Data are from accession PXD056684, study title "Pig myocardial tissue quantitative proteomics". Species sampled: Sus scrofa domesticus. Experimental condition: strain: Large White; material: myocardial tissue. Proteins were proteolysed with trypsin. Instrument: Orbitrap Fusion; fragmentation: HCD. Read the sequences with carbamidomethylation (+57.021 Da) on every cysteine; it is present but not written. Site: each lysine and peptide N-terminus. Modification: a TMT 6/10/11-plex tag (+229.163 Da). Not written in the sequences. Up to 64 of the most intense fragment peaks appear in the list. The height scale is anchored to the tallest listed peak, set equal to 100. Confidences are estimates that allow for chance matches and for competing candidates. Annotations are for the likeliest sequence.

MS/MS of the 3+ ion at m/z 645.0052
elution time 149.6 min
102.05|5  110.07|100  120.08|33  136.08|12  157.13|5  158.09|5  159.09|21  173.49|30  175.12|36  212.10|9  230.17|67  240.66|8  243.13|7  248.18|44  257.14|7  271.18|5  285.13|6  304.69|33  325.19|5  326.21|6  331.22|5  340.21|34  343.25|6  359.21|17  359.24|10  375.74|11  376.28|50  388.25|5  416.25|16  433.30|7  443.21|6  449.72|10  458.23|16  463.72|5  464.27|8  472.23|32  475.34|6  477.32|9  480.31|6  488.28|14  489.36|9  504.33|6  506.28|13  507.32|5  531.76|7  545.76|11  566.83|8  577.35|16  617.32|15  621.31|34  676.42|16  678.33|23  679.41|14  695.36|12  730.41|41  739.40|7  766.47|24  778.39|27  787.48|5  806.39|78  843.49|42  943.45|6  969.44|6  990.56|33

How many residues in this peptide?
Its length is 14 residues.

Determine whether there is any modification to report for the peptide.
Yes: deamidation on N3.

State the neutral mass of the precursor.
1931.994 Da, obtained as 3 × (m/z − 1.00728).

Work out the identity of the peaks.
y1 +R at 175.12, y3 +AI at 359.24, y4 +E at 488.28, y5 +E at 617.32, y6 +L at 730.41, y7 +I at 843.49, y8 +F at 990.56, b1 +E at 359.21, b2 +F at 506.28, b3 +N[Deamidated] at 621.31, b4 +G at 678.33, b5 +Q at 806.39, b6 +H at 943.45, b6++ at 472.23, b7++ +F at 545.76, y1-NH3 at 158.09, y2-NH3 at 271.18, b6-NH3++ at 463.72, a1 at 331.22, a5 at 778.39, internal-LE at 243.13, internal-HF-CO at 257.14, internal-HF at 285.13, internal-LEEA at 443.21, imm. E at 102.05, imm. H at 110.07, imm. F at 120.08, tag ion at 230.17

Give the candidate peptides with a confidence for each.
EFN[Deamidated]GQHFILEEAIR (confidence 0.99)

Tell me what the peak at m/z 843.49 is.
m/z 843.49 represents y7, namely the last 7 residues (ILEEAIR), charge 1+.

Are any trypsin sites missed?
No missed sites.

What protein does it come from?
Succinyl-CoA:3-ketoacid coenzyme A transferase 1, mitochondrial (OXCT1, Q29551), residues 191 to 204 (not unique: other genes encoding it, 16).

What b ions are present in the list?
b1, b2, b3, b4, b5, b6 and b7.